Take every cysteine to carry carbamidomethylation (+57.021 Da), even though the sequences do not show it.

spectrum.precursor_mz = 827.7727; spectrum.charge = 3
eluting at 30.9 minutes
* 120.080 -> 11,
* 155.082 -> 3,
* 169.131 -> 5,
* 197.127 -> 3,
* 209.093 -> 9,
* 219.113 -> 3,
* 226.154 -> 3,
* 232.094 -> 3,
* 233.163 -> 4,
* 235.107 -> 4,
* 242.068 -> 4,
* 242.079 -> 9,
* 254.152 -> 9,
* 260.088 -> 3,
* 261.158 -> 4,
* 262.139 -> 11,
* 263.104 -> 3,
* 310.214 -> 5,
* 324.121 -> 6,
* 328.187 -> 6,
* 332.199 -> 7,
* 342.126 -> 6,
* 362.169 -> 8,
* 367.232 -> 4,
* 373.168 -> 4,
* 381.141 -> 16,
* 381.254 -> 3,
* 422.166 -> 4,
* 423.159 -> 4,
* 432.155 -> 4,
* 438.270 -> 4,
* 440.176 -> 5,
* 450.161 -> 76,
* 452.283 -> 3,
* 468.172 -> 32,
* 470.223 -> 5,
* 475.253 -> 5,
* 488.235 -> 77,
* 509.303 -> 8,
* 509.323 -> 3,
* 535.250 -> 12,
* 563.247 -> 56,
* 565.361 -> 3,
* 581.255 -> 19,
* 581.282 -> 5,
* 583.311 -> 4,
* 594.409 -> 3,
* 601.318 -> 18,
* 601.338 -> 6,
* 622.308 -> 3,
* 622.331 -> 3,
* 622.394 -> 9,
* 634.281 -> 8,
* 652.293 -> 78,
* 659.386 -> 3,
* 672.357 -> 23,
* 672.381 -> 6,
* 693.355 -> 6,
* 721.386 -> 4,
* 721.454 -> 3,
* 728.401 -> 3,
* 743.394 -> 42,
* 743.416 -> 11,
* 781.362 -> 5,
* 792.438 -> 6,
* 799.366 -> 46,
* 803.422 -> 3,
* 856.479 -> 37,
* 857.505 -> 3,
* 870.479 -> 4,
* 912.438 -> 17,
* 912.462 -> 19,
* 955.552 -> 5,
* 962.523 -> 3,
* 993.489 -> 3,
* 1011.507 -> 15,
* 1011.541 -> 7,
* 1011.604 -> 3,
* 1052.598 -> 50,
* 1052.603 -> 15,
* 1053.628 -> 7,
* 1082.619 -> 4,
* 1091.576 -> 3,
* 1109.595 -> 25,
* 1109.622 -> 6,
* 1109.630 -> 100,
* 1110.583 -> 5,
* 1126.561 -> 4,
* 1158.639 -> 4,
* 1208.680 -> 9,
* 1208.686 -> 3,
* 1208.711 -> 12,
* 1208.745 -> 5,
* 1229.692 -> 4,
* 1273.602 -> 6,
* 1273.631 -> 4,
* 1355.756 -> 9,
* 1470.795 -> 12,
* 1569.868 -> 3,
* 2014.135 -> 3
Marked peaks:
120.080  imm(F)
155.082  int. GP
197.127  int. PV
209.093  b2
219.113  int. AF
233.163  int. FL-CO
235.107  int. DF-CO
242.079  int. DGS-H2O
254.152  int. VGP
260.088  int. DGS
261.158  int. FL
262.139  y2
263.104  int. DF
310.214  int. PVL
324.121  b3
328.187  int. LVD
332.199  int. LAF
362.169  int. VDF
367.232  int. GPVL
373.168  y3-H2O
381.141  b4
440.176  a5
450.161  b5-H2O
468.172  b5
470.223  y4-H2O
475.253  int. FLVD
488.235  y4
563.247  b6-H2O
581.255  b6
583.311  y5-H2O
601.318  y5
634.281  b7-H2O
652.293  b7
672.357  y6
743.394  y7
781.362  b8-H2O
799.366  b8
856.479  y8
912.438  b9
955.552  y9
993.489  b10-H2O
1011.507  b10
1052.598  y10
1109.622  y11
1126.561  b11
1208.686  y12
1273.602  b12
1355.756  y13
1470.795  y14
1569.868  y15
2014.135  y19
Proposed peptide: [-17.0265]-QPDGSLAFLVDFVGPVLAALPEDK [99%]
Intensity explained: 68%
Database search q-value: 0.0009
Neutral mass: 2480.296 Da
Residues the ladder does not order: Q1-P2, P21-E22, D23-K24

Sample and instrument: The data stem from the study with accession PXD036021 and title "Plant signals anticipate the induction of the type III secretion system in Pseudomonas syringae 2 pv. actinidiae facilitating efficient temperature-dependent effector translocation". The sample under study is from Pseudomonas syringae. enzyme=trypsin. Acquisition instrument: TripleTOF 5600.